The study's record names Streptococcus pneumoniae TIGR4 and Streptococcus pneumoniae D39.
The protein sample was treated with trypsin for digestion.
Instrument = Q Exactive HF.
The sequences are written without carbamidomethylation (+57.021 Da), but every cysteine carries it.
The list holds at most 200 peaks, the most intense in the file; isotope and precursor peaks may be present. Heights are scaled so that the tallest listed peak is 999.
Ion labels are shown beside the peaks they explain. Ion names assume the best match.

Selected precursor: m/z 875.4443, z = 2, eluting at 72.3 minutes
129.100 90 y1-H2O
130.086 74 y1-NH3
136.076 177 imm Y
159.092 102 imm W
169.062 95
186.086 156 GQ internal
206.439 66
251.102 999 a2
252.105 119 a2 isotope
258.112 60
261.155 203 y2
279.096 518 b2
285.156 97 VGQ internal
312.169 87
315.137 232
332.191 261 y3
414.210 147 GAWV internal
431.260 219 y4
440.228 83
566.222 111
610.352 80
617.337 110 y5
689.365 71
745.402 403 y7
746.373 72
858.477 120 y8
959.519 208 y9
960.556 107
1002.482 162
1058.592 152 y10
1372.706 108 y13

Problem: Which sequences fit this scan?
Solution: DYVGQEVTIGAWVANK
Match confidence: 99%
Lower-ranked matches: -

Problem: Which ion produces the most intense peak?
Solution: Ion a2 is the peak at m/z 251.102: the first 2 residues (DY), charge 1+, minus CO.

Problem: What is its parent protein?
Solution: Asparagine--tRNA ligase (asnS, Q04JK7, Streptococcus pneumoniae), residues 12 to 27.

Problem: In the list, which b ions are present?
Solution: b2.